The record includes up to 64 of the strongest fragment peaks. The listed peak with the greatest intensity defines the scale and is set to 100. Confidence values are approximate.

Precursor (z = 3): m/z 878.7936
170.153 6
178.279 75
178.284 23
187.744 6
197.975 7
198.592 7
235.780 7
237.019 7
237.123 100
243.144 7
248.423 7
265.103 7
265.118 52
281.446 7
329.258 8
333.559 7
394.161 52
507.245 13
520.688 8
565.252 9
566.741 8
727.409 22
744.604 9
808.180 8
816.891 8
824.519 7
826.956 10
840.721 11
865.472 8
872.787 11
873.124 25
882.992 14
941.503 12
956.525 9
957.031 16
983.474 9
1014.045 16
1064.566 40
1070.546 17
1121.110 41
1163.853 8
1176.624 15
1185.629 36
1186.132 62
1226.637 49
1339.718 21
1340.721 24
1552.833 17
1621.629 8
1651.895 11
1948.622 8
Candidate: TYELTDFIVNVLGVEDVGATLHTK - 99%
Modified residues: none; Chemical formula: C119H188N28O39; Theoretical neutral mass: 2633.3588 Da; Error: +0.0 ppm; Share of listed intensity explained: 70%; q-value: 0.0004; Organism: Bacillus subtilis; Neutral mass: 2633.359 Da; Order not shown by the fragments: T1-Y2, N10-V11, G13-V14, D16-V17, G18-K24
Peak assignments: 237.123 [a2]; 265.118 [b2]; 394.161 [b3]; 507.245 [b4]; 727.409 [y7]; 872.787 [p-H2O^3]; 873.124 [p-NH3^3]; 882.992 [y17^2]; 941.503 [y9]; 956.525 [y18^2]; 957.031 [y18^2 iso1]; 983.474 [b8]; 1014.045 [y19^2]; 1064.566 [y20^2]; 1070.546 [y10]; 1121.110 [y21^2]; 1176.624 [y22-H2O^2]; 1185.629 [y22^2]; 1186.132 [y22^2 iso1]; 1226.637 [y12]; 1339.718 [y13]; 1340.721 [y13 iso1]; 1552.833 [y15]; 1651.895 [y16]

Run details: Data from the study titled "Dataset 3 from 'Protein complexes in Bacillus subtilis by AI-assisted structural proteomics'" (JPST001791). Species of origin: Bacillus subtilis subsp. subtilis str. 168. Recorded for this sample: strain: 168; material: cells, soluble proteome; treatment: in-cell crosslinking with DSSO; extract: crosslinked peptides enriched by cation exchange and size exclusion chromatography. Digest: trypsin. The measurements were made on Orbitrap Fusion Lumos.